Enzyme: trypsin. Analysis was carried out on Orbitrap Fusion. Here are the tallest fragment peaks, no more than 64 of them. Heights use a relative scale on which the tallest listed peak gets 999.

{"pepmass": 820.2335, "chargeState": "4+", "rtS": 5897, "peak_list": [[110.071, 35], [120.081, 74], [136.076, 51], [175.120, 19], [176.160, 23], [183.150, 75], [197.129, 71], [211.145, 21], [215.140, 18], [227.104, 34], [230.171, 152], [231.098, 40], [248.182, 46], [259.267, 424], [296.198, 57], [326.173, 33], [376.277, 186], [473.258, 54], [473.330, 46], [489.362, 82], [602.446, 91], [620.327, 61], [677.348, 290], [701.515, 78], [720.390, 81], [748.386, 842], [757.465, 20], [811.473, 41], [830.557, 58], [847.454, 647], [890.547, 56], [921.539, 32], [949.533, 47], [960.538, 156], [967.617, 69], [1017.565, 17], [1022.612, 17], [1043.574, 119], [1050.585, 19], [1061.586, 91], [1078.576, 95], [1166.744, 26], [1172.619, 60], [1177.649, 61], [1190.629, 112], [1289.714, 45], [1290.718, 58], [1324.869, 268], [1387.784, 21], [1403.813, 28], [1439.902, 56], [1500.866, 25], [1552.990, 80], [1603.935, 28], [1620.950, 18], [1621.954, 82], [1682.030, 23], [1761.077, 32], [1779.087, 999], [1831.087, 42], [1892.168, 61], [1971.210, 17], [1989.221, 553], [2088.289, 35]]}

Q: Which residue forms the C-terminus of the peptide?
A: Lysine, symbol K.

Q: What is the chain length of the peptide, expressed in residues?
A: 24 residues.

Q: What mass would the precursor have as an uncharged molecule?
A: 3276.905 Da, which is the difference m/z − 1.00728 multiplied by 4.

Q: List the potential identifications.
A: [TMT6plex]-DGAFGAVLTEVPIPEIDK[TMT6plex]HEVLIK[TMT6plex] (almost certain, 99%)

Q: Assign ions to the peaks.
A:
  110.071 imm H
  120.081 imm F
  183.150 internal-PI-CO
  197.129 internal-VP
  211.145 internal-PI
  215.140 internal-LT
  227.104 internal-PE
  230.171 whole tag
  231.098 internal-TE
  326.173 internal-EVP
  376.277 y_1
  473.258 b_3
  489.362 y_2
  602.446 y_3
  620.327 b_4
  677.348 b_5
  701.515 y_4
  720.390 a_6
  748.386 b_6
  830.557 y_5
  847.454 b_7
  949.533 internal-PEIDK[TMT6plex]H
  960.538 b_8
  967.617 y_6
  1043.574 b_9-H2O
  1061.586 b_9
  1172.619 b_10-H2O
  1190.629 b_10
  1324.869 y_7
  1439.902 y_8
  1552.990 y_9
  1682.030 y_10
  1761.077 y_11-H2O
  1779.087 y_11
  1892.168 y_12
  1971.210 y_13-H2O
  1989.221 y_13
  2088.289 y_14

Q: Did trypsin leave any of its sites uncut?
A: 1, on the C-terminal side of K18.

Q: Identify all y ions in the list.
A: y1, y2, y3, y4, y5, y6, y7, y8, y9, y10, y11, y12, y13 and y14.